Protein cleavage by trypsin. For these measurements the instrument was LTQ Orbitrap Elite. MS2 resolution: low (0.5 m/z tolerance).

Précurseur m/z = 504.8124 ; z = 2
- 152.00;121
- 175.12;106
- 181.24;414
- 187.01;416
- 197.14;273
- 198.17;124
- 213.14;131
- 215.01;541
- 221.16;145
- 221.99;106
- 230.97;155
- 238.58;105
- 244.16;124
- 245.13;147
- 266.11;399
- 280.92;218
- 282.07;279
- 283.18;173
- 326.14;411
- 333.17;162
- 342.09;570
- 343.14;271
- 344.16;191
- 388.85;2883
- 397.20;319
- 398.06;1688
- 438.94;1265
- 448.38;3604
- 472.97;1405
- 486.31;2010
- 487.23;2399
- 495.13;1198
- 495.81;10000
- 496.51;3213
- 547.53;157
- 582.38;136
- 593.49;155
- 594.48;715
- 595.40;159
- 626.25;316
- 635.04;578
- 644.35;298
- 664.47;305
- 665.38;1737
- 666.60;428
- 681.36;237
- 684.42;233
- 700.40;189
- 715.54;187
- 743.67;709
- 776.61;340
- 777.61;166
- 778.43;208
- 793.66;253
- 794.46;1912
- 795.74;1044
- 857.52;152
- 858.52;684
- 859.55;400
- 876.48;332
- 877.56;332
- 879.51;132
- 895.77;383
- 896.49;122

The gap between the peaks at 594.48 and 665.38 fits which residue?
The match is alanine (A): gap 70.90, residue mass 71.04.

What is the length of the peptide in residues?
9 residues long.

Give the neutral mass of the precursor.
It comes to 1007.610 Da, via (m/z − 1.00728) × 2.

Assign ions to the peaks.
m/z 266.11: y2
m/z 594.48: y5
m/z 665.38: y6
m/z 794.46: y7
m/z 398.06: y7^2+
m/z 448.38: y8^2+
m/z 215.01: b2
m/z 644.35: b6
m/z 858.52: b8
m/z 388.85: y7-H2O^2+
m/z 197.14: b2-H2O
m/z 326.14: b3-H2O
m/z 397.20: b4-H2O
m/z 626.25: b6-H2O
m/z 187.01: a2
m/z 495.81: precursor-H2O^2+
m/z 595.40: y5 isotope
m/z 859.55: b8 isotope

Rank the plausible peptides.
LTEAK[Label:2H(4)]PVDK[Label:2H(4)]
Estimated probability: 99%
Not ruled out: none in contention

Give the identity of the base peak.
The peak at m/z 495.81 comes from precursor-H2O^2+, that is, the whole peptide after loss of water.

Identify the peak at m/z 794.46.
The ion y7 gives the peak at m/z 794.46; it corresponds to the last 7 residues (EAKPVDK), charge 1+.